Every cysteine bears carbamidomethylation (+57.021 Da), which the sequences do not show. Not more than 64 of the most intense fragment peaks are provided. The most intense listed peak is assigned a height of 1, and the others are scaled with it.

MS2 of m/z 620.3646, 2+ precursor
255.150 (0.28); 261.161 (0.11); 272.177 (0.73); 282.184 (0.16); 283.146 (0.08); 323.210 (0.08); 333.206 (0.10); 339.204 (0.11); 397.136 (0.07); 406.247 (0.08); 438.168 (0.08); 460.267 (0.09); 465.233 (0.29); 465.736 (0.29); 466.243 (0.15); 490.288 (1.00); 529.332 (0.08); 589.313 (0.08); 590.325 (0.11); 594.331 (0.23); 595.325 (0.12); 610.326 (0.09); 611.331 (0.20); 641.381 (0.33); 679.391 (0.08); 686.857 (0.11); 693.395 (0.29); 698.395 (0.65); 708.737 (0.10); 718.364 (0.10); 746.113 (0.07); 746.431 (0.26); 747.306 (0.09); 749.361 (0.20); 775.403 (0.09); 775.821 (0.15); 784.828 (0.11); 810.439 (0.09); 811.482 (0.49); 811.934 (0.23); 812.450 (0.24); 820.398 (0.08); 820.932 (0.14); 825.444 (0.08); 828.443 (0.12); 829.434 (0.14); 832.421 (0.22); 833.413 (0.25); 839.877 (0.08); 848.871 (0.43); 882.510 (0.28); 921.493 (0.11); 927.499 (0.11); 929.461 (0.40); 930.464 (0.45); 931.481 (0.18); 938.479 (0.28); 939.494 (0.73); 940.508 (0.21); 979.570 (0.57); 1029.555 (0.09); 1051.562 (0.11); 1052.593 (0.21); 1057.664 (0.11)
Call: FIPALGPNALAR (very strong, 99%)
Calculated monoisotopic mass: 1238.7135 Da | Intensity explained: 28% | Bond coverage: 5 of 11 | Protein match: Serine/threonine protein kinase (MXAN_0525, Q1DEX9) | Residues: 52-63 | Protein's organism: Myxococcus xanthus
Annotation:
b2	261.161
int IPA	282.184
int PALG	339.204
y8^2+	406.247
y10^2+	490.288
y6	641.381
y7	698.395
y8	811.482
y9	882.510
y10	979.570
Likely also present: AYPPKGDVVPGWEWVR [z=3] - y3 460.267, y4 589.313, b9 927.499, y7 929.461

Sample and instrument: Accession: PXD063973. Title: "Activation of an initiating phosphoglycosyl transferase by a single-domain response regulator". Taxon: Myxococcus xanthus DK 1622. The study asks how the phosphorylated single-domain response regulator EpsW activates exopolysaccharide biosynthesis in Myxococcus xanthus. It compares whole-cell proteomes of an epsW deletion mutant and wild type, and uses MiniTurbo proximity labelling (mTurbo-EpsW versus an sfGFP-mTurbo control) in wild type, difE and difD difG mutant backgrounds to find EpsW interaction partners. Conditions of this sample: strain: DK1622 background; material: cells. Digestion of the proteins employed trypsin. MS instrument: Orbitrap Exploris 480 | fragmentation: HCD.